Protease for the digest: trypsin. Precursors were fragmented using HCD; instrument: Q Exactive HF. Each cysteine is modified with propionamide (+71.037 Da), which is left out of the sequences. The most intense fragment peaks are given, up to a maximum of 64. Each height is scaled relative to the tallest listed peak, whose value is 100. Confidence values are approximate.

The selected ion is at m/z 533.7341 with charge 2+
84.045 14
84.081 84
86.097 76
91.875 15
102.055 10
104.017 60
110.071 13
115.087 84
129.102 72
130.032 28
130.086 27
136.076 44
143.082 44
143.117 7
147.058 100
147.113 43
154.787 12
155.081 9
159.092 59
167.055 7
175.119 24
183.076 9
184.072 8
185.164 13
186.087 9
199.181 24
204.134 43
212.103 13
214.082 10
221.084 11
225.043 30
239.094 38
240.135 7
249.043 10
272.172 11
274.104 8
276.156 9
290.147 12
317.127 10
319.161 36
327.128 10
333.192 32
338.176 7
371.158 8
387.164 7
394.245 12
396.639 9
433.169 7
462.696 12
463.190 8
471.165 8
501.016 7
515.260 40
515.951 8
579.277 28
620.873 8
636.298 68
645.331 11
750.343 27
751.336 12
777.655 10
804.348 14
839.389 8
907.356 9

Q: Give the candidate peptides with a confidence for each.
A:
1) AACNGPYDGK (confidence 99%)

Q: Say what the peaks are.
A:
mz,ion
84.081,immonium K-NH3
115.087,a2
129.102,y1-H2O
130.086,y1-NH3
136.076,immonium Y
143.082,b2
147.113,y1
204.134,y2
317.127,b3
319.161,y3
433.169,int GPYD
462.696,y8^2
471.165,b5-NH3
579.277,y5
636.298,y6
750.343,y7
907.356,y8-NH3

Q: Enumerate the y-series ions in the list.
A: y1, y2, y3, y5, y6, y7 and y8.

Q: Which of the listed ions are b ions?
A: b2 and b3.

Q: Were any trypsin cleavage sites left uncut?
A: Missed cleavages: none.